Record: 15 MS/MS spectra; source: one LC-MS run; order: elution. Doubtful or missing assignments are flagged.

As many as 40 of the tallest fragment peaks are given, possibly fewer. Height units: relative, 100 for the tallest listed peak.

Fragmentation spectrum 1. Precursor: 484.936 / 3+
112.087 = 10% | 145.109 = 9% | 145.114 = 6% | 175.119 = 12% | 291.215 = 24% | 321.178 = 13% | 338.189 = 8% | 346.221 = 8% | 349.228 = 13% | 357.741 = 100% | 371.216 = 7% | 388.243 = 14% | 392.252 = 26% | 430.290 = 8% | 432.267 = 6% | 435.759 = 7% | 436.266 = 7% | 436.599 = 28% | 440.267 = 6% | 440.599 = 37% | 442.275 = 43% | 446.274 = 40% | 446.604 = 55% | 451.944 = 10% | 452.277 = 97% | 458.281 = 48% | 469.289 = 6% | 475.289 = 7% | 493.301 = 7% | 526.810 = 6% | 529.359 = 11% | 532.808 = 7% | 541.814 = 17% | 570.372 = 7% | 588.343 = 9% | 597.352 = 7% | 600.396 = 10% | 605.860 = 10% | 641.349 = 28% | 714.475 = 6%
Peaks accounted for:
m/z 112.087: imm R-NH3
m/z 145.109: tag ion
m/z 291.215: y1
m/z 321.178: b5-H3PO4^2
m/z 349.228: y5-NH3^2
m/z 357.741: y5^2
m/z 371.216: b2-NH3
m/z 388.243: b2
m/z 392.252: y6-H3PO4^2
m/z 430.290: y2-NH3
m/z 435.759: y7-H3PO4^2
m/z 452.277: prec-H3PO4^3
m/z 529.359: y3-NH3
m/z 532.808: b9-H3PO4^2
m/z 600.396: y4-NH3
m/z 641.349: b5-H3PO4
m/z 714.475: y5
Putative peptide: [iTRAQ4plex]-SRPSS[Phospho]PAVRK[iTRAQ4plex] (high, 98%)
Mods: an iTRAQ 4-plex tag on the N-terminus, phosphorylation on S5 and an iTRAQ 4-plex tag on K10
Intensity explained: 50%
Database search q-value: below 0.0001
Observed mass: 1451.786 Da
Residues whose order the peaks leave open: S1-R2, P3-S5, P6-R9

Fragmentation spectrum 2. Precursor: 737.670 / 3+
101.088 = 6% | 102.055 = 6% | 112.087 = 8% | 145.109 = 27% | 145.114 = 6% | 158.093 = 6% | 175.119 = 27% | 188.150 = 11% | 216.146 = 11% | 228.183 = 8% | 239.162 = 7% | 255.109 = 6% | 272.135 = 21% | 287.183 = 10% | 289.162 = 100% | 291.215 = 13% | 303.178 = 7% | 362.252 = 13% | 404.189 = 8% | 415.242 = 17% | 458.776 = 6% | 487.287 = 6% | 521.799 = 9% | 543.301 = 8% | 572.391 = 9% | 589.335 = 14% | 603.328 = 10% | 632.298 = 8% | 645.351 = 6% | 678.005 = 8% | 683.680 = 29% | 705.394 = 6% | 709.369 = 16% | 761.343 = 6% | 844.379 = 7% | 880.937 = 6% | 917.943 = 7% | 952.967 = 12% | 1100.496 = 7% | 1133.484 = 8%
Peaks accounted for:
m/z 102.055: imm E
m/z 112.087: imm R-NH3
m/z 145.109: tag ion
m/z 158.093: y1-NH3
m/z 175.119: y1
m/z 188.150: a1
m/z 216.146: b1
m/z 272.135: y2-NH3
m/z 287.183: b2
m/z 289.162: y2
m/z 404.189: y3
m/z 415.242: b3
m/z 458.776: b6^2
m/z 487.287: b7^2
m/z 521.799: b8-H3PO4^2
m/z 543.301: b4
m/z 603.328: b9-H3PO4^2
m/z 632.298: y5
m/z 761.343: y6
m/z 844.379: y7-CH4SO
Putative peptide: [iTRAQ4plex]-AAQQTK[iTRAQ4plex]GS[Phospho]YM[Oxidation]EVEDNR (high, 98%)
Mods: an iTRAQ 4-plex tag on the N-terminus, an iTRAQ 4-plex tag on K6, phosphorylation on S8 and oxidation on M10
Intensity explained: 62%
Observed mass: 2209.988 Da
Residues whose order the peaks leave open: T5-K6, S8-M10, V12-E13

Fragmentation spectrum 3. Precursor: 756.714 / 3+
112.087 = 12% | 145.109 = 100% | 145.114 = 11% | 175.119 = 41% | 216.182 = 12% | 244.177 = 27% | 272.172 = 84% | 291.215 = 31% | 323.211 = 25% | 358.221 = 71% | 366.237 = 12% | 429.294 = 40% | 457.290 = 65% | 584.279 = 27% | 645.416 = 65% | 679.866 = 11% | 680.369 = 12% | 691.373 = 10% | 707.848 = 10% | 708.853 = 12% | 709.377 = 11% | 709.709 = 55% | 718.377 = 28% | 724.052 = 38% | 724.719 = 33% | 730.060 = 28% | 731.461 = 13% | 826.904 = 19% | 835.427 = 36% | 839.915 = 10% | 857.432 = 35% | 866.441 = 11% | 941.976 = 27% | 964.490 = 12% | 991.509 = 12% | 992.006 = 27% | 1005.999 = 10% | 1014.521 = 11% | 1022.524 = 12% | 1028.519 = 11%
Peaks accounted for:
m/z 112.087: imm R-NH3
m/z 145.109: tag ion
m/z 216.182: a1
m/z 244.177: b1
m/z 291.215: y1
m/z 323.211: y4^2
m/z 358.221: b2
m/z 429.294: a3
m/z 457.290: b3
m/z 645.416: y4
m/z 679.866: y11-H3PO4^2
m/z 680.369: y11-H3PO4^2+i
m/z 724.052: prec-H3PO4^3
m/z 857.432: y14-H3PO4^2
Putative peptide: [iTRAQ4plex]-VNVPEESRNGETS[Phospho]PRTK[iTRAQ4plex] (fairly high, 85%)
Mods: an iTRAQ 4-plex tag on the N-terminus, phosphorylation on S13 and an iTRAQ 4-plex tag on K17
Intensity explained: 49%
Observed mass: 2267.120 Da
Residues whose order the peaks leave open: P4-S13, P14-T16

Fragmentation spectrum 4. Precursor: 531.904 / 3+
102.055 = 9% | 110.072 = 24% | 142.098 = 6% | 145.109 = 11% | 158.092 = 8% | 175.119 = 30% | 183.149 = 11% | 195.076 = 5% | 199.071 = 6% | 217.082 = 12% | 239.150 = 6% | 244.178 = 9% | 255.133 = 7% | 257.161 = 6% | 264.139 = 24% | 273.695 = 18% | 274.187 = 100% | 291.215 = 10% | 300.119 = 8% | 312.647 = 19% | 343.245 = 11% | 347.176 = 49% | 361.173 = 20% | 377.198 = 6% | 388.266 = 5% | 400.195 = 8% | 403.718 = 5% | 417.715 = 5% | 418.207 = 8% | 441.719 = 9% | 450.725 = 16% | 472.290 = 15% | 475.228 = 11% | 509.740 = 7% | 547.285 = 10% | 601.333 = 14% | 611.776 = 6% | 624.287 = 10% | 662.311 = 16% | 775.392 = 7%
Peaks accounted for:
m/z 102.055: imm E
m/z 110.072: imm H
m/z 145.109: tag ion
m/z 158.092: y1-NH3
m/z 175.119: y1
m/z 257.161: y2-NH3
m/z 274.187: y2
m/z 312.647: b5-H3PO4^2
m/z 361.173: b6-H3PO4^2
m/z 400.195: b3-H2O
m/z 417.715: b7-H3PO4^2
m/z 418.207: b3
m/z 475.228: b8-H3PO4^2
m/z 547.285: y5
m/z 611.776: b11-H3PO4^2
m/z 624.287: b5-H3PO4
m/z 662.311: y6
m/z 775.392: y7
Putative peptide: [iTRAQ4plex]-EGSHS[Phospho]PLDSADVR (high, 98%)
Mods: an iTRAQ 4-plex tag on the N-terminus and phosphorylation on S5
Intensity explained: 55%
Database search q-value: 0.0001
Observed mass: 1592.690 Da
Residues whose order the peaks leave open: E1-S3, H4-P6, S9-D11

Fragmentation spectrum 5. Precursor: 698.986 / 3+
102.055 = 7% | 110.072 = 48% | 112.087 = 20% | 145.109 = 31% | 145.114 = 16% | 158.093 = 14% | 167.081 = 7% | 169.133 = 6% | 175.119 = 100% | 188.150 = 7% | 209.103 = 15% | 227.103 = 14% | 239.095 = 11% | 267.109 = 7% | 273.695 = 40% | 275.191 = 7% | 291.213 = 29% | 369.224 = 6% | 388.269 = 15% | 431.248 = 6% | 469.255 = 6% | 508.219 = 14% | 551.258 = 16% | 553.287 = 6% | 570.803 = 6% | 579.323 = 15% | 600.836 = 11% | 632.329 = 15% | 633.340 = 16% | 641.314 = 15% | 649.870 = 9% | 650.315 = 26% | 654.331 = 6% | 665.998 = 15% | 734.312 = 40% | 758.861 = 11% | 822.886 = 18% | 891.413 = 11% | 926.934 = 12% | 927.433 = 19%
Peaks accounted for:
m/z 102.055: imm E
m/z 110.072: imm H
m/z 112.087: imm R-NH3
m/z 145.109: tag ion
m/z 158.093: y1-NH3
m/z 175.119: y1
m/z 188.150: a1
m/z 227.103: int(PE)
m/z 267.109: int(HE)
m/z 508.219: y4
m/z 551.258: y10-H3PO4^2
m/z 553.287: b4
m/z 632.329: b11-H3PO4^2
m/z 654.331: b5
m/z 734.312: y6
m/z 822.886: y15-H3PO4^2
m/z 891.413: y16-H3PO4^2
Putative peptide: [iTRAQ4plex]-AHEATLEARAS[Phospho]PEMSDR (high, 99%)
Mods: an iTRAQ 4-plex tag on the N-terminus and phosphorylation on S11
Intensity explained: 54%
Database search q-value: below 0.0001
Observed mass: 2093.936 Da
Residues whose order the peaks leave open: A1-A4, L6-S11, P12-E13, M14-D16

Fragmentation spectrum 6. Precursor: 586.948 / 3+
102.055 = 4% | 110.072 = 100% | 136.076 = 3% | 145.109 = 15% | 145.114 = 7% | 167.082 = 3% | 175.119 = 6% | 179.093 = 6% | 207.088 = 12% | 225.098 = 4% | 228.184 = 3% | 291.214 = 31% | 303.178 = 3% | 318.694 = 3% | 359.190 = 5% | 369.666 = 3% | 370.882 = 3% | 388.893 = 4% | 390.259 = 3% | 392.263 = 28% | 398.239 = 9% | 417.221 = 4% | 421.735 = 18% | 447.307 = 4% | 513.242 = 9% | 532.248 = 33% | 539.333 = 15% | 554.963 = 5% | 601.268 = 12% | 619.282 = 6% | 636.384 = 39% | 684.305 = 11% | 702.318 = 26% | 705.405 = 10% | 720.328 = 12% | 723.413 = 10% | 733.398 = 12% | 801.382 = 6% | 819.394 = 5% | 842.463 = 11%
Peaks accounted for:
m/z 110.072: imm H
m/z 145.109: tag ion
m/z 291.214: y1
m/z 303.178: b2
m/z 318.694: y4^2
m/z 392.263: y2
m/z 417.221: b3
m/z 421.735: y6-H3PO4^2
m/z 513.242: b9-H3PO4^2
m/z 532.248: b4
m/z 539.333: y3
m/z 601.268: b5-H2O
m/z 619.282: b5
m/z 636.384: y4
m/z 702.318: b6-H2O
m/z 705.405: y5-H3PO4
m/z 720.328: b6
m/z 801.382: b7-H2O
m/z 819.394: b7
m/z 842.463: y6-H3PO4
Putative peptide: [iTRAQ4plex]-SANDSTVHS[Phospho]PFTK[iTRAQ4plex] (high, 99%)
Mods: an iTRAQ 4-plex tag on the N-terminus, phosphorylation on S9 and an iTRAQ 4-plex tag on K13
Intensity explained: 77%
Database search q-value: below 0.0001
Observed mass: 1757.822 Da
Residues whose order the peaks leave open: S1-A2, H8-S9

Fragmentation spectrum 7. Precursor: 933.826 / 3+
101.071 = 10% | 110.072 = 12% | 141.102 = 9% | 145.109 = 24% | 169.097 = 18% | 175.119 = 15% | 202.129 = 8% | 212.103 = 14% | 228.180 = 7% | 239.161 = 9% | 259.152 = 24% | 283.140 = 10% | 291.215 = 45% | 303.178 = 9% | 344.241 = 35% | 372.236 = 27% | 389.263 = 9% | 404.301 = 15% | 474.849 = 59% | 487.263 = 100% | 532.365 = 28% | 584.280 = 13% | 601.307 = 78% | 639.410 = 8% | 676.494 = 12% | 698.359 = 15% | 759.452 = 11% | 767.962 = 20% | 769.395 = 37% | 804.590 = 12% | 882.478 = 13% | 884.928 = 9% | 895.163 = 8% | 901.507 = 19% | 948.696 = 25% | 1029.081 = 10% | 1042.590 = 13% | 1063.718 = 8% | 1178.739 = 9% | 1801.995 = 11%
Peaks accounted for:
m/z 101.071: imm Q
m/z 141.102: int(PA-CO)
m/z 145.109: tag ion
m/z 169.097: int(PA)
m/z 202.129: b1
m/z 212.103: int(NP)
m/z 259.152: b2
m/z 283.140: int(NPA)
m/z 291.215: y1
m/z 344.241: a3
m/z 372.236: b3
m/z 404.301: y2
m/z 474.849: y4^2
m/z 487.263: b4
m/z 532.365: y5^2
m/z 584.280: b5-NH3
m/z 601.307: b5
m/z 639.410: y7^2
m/z 676.494: y3
m/z 698.359: b6
m/z 759.452: y9-NH3^2
m/z 767.962: y9^2
m/z 769.395: b7
m/z 882.478: b8
m/z 948.696: y4
m/z 1063.718: y5
m/z 1178.739: y6
Putative peptide: [iTRAQ4plex]-GGIDNPAITS[Phospho]DQEVDDK[iTRAQ4plex]K[iTRAQ4plex]IK[iTRAQ4plex] (low, 60%) or [iTRAQ4plex]-GGIDNPAIT[Phospho]SDQEVDDK[iTRAQ4plex]K[iTRAQ4plex]IK[iTRAQ4plex] (very low, 35%)
The site of the modification is ambiguous.
Observed mass: 2798.456 Da

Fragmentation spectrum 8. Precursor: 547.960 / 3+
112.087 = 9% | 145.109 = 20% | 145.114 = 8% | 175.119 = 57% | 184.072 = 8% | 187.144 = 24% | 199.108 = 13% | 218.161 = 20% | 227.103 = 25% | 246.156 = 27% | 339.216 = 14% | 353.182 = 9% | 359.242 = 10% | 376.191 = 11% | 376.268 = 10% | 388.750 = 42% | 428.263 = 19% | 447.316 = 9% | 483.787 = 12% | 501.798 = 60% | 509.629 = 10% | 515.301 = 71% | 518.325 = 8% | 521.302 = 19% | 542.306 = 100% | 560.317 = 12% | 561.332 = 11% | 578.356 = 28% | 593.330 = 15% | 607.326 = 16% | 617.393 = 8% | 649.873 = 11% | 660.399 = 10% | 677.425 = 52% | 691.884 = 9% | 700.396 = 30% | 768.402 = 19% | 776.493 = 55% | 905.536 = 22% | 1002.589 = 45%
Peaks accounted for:
m/z 112.087: imm R-NH3
m/z 145.109: tag ion
m/z 175.119: y1
m/z 199.108: int(PE-CO)
m/z 218.161: a1
m/z 227.103: int(PE)
m/z 246.156: b1
m/z 339.216: y4^2
m/z 359.242: b2
m/z 388.750: y5^2
m/z 428.263: b3-H3PO4
m/z 447.316: y2
m/z 501.798: y7^2
m/z 515.301: prec-H3PO4^3
m/z 542.306: b4-H3PO4
m/z 561.332: y3-NH3
m/z 578.356: y3
m/z 593.330: y9-H3PO4^2
m/z 649.873: y10-H3PO4^2
m/z 660.399: y4-NH3
m/z 677.425: y4
m/z 768.402: b6-H3PO4
m/z 776.493: y5
m/z 905.536: y6
m/z 1002.589: y7
Putative peptide: [iTRAQ4plex]-TIS[Phospho]NPEVVMK[iTRAQ4plex]R (high, 99%)
Mods: an iTRAQ 4-plex tag on the N-terminus, phosphorylation on S3 and an iTRAQ 4-plex tag on K10
Intensity explained: 80%
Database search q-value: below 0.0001
Observed mass: 1640.858 Da
Residues whose order the peaks leave open: S3-N4

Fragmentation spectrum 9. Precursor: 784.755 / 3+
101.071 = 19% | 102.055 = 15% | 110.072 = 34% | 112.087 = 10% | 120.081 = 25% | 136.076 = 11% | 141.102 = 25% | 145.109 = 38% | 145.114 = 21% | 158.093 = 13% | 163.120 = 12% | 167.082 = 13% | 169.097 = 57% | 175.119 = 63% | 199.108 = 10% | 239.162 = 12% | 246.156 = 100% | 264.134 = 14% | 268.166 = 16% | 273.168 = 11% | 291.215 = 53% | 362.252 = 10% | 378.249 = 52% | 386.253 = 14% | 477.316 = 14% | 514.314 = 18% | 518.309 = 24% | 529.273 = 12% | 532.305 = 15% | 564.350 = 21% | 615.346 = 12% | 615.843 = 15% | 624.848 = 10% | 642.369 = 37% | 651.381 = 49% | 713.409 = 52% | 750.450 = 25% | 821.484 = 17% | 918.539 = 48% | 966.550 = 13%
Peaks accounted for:
m/z 101.071: imm Q
m/z 141.102: int(AP-CO)
m/z 145.109: tag ion
m/z 169.097: int(AP)
m/z 199.108: int(PT)
m/z 239.162: y3^2
m/z 268.166: int(PAV)
m/z 291.215: y1
m/z 378.249: y2
m/z 386.253: b2
m/z 477.316: y3
m/z 514.314: b3
m/z 564.350: y4
m/z 642.369: b4
m/z 651.381: y5
m/z 713.409: b5
m/z 750.450: y6
m/z 821.484: y7
m/z 918.539: y8
m/z 966.550: b8-H3PO4
Putative peptide: [iTRAQ4plex]-LQQQAALS[Phospho]PTTAPAVSSVSK[iTRAQ4plex] (high, 98%)
Mods: an iTRAQ 4-plex tag on the N-terminus, phosphorylation on S8 and an iTRAQ 4-plex tag on K20
Intensity explained: 57%
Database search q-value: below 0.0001
Observed mass: 2351.243 Da
Residues whose order the peaks leave open: L1-Q2, A6-A12

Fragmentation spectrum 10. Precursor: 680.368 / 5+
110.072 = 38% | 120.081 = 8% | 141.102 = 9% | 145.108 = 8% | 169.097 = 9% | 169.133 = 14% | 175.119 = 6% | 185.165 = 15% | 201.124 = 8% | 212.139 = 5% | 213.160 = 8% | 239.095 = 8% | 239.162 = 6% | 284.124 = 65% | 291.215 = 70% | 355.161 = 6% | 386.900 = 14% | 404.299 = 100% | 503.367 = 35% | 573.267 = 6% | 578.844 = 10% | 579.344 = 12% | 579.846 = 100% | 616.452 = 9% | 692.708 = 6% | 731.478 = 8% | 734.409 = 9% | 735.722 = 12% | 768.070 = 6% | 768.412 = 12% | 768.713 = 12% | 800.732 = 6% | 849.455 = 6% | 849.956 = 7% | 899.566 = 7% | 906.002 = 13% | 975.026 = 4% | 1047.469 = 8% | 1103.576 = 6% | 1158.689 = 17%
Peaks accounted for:
m/z 110.072: imm H
m/z 141.102: int(PA-CO)
m/z 145.108: tag ion
m/z 169.097: int(PA)
m/z 185.165: int(LV-CO)
m/z 213.160: int(LV)
m/z 284.124: int(PAD)
m/z 291.215: y1
m/z 355.161: int(QEP)
m/z 404.299: y2
m/z 503.367: y3
m/z 579.846: b7-H3PO4^2
m/z 616.452: y4
m/z 731.478: y5
m/z 734.409: b10-H3PO4^2
m/z 800.732: b17^3
m/z 849.455: b12-H3PO4^2
m/z 849.956: b12-H3PO4^2+i
m/z 899.566: y7
m/z 906.002: b13-H3PO4^2
m/z 1158.689: b7-H3PO4
Putative peptide: [iTRAQ4plex]-AEK[iTRAQ4plex]GEK[iTRAQ4plex]T[Phospho]PPDTELHQEPVPADLVLK[iTRAQ4plex] (fairly high, 90%)
Mods: an iTRAQ 4-plex tag on the N-terminus, an iTRAQ 4-plex tag on K3, an iTRAQ 4-plex tag on K6, phosphorylation on T7 and an iTRAQ 4-plex tag on K25
Intensity explained: 77%
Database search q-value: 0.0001
Observed mass: 3396.804 Da
Residues whose order the peaks leave open: A1-P17, P19-A20

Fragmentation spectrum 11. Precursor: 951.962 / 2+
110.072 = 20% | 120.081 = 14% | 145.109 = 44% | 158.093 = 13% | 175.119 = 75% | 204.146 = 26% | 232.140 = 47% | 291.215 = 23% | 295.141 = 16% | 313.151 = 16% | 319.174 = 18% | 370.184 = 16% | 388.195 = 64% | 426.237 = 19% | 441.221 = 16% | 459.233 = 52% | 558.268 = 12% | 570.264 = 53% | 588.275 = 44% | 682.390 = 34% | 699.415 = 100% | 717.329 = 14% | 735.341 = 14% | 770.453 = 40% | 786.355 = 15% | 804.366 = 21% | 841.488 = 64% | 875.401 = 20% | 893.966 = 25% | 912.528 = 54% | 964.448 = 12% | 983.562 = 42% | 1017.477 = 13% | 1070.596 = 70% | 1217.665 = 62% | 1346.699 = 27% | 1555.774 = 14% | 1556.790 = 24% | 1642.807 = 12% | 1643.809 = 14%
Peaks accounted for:
m/z 120.081: imm F
m/z 145.109: tag ion
m/z 158.093: y1-NH3
m/z 175.119: y1
m/z 204.146: a1
m/z 232.140: b1
m/z 313.151: int(APGS)
m/z 319.174: b2
m/z 388.195: b3-H3PO4
m/z 426.237: int(PGSAL)
m/z 459.233: b4-H3PO4
m/z 588.275: b5-H3PO4
m/z 682.390: y7-NH3
m/z 699.415: y7
m/z 735.341: b6-H3PO4
m/z 770.453: y8
m/z 841.488: y9
m/z 912.528: y10
m/z 964.448: b9-H3PO4
m/z 983.562: y11
m/z 1070.596: y12
m/z 1217.665: y13
m/z 1346.699: y14
Putative peptide: [iTRAQ4plex]-SSS[Phospho]AEFSAAAAPGSALVR (high, 98%)
Mods: an iTRAQ 4-plex tag on the N-terminus and phosphorylation on S3
Intensity explained: 74%
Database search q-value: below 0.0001
Observed mass: 1901.909 Da
Residues whose order the peaks leave open: S3-A4, P12-V17

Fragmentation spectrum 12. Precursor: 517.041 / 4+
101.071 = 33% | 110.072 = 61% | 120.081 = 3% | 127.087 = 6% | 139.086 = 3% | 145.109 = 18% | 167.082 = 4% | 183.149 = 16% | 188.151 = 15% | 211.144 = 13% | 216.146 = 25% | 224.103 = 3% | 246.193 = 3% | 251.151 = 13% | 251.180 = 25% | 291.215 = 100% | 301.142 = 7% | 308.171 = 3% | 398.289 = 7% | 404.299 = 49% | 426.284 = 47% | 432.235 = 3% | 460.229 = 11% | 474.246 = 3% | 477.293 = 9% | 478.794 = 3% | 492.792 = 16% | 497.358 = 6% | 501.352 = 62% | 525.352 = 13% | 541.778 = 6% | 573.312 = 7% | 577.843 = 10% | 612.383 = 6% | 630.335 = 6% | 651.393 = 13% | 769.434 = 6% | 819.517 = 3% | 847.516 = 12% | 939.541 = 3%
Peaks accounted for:
m/z 101.071: imm Q
m/z 110.072: imm H
m/z 145.109: tag ion
m/z 183.149: int(PL-CO)
m/z 188.151: a1
m/z 211.144: int(PL)
m/z 216.146: b1
m/z 251.151: int(HL)
m/z 251.180: y3^2
m/z 291.215: y1
m/z 308.171: int(HLG)
m/z 398.289: a3
m/z 404.299: y2
m/z 426.284: b3
m/z 492.792: b9-H3PO4^2
m/z 497.358: a4
m/z 501.352: y3
m/z 525.352: b4
m/z 541.778: b9^2
m/z 577.843: b11-H3PO4^2
m/z 612.383: y4-NH3
m/z 651.393: b6-H3PO4
m/z 847.516: b8-H3PO4
Putative peptide: [iTRAQ4plex]-APLVGS[Phospho]PVHLGPSQPLK[iTRAQ4plex] (high, 99%)
Mods: an iTRAQ 4-plex tag on the N-terminus, phosphorylation on S6 and an iTRAQ 4-plex tag on K17
Intensity explained: 87%
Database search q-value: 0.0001
Observed mass: 2064.135 Da
Residues whose order the peaks leave open: P2-L3, G5-H9, L10-Q14

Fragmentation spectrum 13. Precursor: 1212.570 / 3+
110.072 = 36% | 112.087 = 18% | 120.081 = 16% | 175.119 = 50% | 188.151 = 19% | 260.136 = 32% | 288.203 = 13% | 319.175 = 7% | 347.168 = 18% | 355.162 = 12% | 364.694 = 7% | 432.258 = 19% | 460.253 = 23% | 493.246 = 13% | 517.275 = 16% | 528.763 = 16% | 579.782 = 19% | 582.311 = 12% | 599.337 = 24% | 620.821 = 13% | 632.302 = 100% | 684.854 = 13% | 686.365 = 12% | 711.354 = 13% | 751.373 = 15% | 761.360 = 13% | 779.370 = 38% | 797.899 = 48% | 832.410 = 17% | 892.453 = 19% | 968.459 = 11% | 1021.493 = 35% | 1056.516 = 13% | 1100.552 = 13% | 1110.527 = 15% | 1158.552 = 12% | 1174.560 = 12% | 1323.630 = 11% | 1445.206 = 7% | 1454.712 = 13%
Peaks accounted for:
m/z 110.072: imm H
m/z 112.087: imm R-NH3
m/z 120.081: imm F
m/z 175.119: y1
m/z 260.136: b1
m/z 319.175: a2
m/z 347.168: b2
m/z 355.162: int(PEQ)
m/z 364.694: y7^2
m/z 432.258: a3
m/z 460.253: b3
m/z 493.246: y10^2
m/z 517.275: b4
m/z 528.763: y11^2
m/z 579.782: b9^2
m/z 582.311: y6-NH3
m/z 599.337: y6
m/z 620.821: y13^2
m/z 632.302: b5
m/z 684.854: y14^2
m/z 711.354: y7-NH3
m/z 751.373: a6
m/z 761.360: b6-H2O
m/z 779.370: b6
m/z 797.899: y16^2
m/z 832.410: y17-H3PO4^2
m/z 892.453: b7
m/z 968.459: y10-NH3
m/z 1021.493: b8
m/z 1056.516: y11
m/z 1110.527: y12-NH3
m/z 1158.552: b9
m/z 1323.630: y26-H3PO4^2
Putative peptide: [iTRAQ4plex]-DSLGDFIEHYAQLGPSS[Phospho]PEQLAAGAEEGGGPRR (fairly high, 95%)
Mods: an iTRAQ 4-plex tag on the N-terminus and phosphorylation on S17
Intensity explained: 89%
Observed mass: 3634.688 Da
Residues whose order the peaks leave open: Y10-S17, P18-E19, L21-A22, G24-E26, G28-R32

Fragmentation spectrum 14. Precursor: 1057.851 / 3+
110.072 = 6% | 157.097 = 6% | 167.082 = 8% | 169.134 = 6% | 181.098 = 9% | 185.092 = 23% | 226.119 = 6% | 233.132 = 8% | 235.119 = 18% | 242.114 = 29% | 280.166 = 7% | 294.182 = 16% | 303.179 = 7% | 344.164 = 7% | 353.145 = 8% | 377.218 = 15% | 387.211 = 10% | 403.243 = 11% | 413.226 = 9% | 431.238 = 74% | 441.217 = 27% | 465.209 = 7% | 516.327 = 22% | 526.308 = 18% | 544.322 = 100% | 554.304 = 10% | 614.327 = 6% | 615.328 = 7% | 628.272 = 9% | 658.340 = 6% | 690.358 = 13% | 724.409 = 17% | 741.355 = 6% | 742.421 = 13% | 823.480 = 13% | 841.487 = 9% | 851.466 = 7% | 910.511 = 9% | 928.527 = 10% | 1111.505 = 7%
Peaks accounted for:
m/z 110.072: imm H
m/z 185.092: y2-H3PO4
m/z 235.119: int(PH)
m/z 242.114: y3-H3PO4
m/z 294.182: int(PPV)
m/z 303.179: b2
m/z 344.164: int(PVM[Oxidation])
m/z 403.243: a3
m/z 413.226: b3-H2O
m/z 431.238: b3
m/z 441.217: int(PPVM[Oxidation])
m/z 465.209: int(PHTE)
m/z 516.327: a4
m/z 526.308: b4-H2O
m/z 544.322: b4
m/z 554.304: int(PPVM[Oxidation]I)
m/z 628.272: int(PHTEY)
m/z 724.409: b6-H2O
m/z 741.355: int(PHTEYI)
m/z 742.421: b6
m/z 823.480: b7-H2O
m/z 841.487: b7
m/z 910.511: b8-H2O
m/z 928.527: b8
m/z 1111.505: y10-H3PO4
Putative peptide: [iTRAQ4plex]-GTQLPTVSPSPPVM[Oxidation]IPTVPHTEYIEGS[Phospho]P (medium, 75%) or [iTRAQ4plex]-GTQLPTVSPS[Phospho]PPVM[Oxidation]IPTVPHTEYIEGSP (very low, 10%)
The site of the modification is ambiguous.
Observed mass: 3170.531 Da

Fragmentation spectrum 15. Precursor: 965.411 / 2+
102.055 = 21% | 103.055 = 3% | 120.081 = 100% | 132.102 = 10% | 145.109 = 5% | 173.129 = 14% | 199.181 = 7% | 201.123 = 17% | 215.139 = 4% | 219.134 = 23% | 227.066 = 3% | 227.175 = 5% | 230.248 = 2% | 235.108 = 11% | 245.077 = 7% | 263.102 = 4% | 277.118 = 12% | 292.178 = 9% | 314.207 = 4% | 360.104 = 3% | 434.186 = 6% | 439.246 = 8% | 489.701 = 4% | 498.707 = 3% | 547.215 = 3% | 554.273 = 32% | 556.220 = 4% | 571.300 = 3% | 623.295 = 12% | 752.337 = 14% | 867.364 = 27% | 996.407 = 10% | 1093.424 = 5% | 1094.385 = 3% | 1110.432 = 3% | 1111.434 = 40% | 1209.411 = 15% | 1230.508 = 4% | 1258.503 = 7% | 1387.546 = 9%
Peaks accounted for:
m/z 102.055: imm E
m/z 120.081: imm F
m/z 132.102: y1
m/z 145.109: tag ion
m/z 199.181: int(IL-CO)
m/z 201.123: y2-H2O
m/z 219.134: y2
m/z 227.066: int(ED-H2O)
m/z 227.175: int(IL)
m/z 235.108: int(FD-CO)
m/z 245.077: int(ED)
m/z 263.102: int(FD)
m/z 277.118: int(FE)
m/z 292.178: b1
m/z 314.207: y3-H2O
m/z 360.104: int(DED)
m/z 439.246: b2
m/z 554.273: b3
m/z 623.295: b4-H3PO4
m/z 752.337: b5-H3PO4
m/z 867.364: b6-H3PO4
m/z 996.407: b7-H3PO4
m/z 1094.385: b7
m/z 1111.434: b8-H3PO4
m/z 1209.411: b8
m/z 1258.503: b9-H3PO4
m/z 1387.546: b10-H3PO4
Putative peptide: [iTRAQ4plex]-FFDS[Phospho]EDEDFEILSL (high, 99%)
Mods: an iTRAQ 4-plex tag on the N-terminus and phosphorylation on S4
Intensity explained: 88%
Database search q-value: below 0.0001
Observed mass: 1928.807 Da
Residues whose order the peaks leave open: S4-E7, F9-L12

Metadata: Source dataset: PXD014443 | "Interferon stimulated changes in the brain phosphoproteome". The sample originates from Mus musculus. The study asks how type I interferon (IFN-α) changes protein phosphorylation in the brain. Primary mouse microglia and astrocytes were treated with IFN-α for 0, 5, 15 and 30 min, and cerebella of transgenic GIFN39 mice with brain-targeted IFN-α production were compared with wild-type mice. Conditions were multiplexed with isobaric labels, and peptides were split into phospho-enriched and non-phosphorylated populations with HILIC fractionation. Sample details: material: primary astrocytes; extract: singly phosphorylated peptides; fraction: 2. Proteins were digested with trypsin. The mass spectrometer was Q Exactive.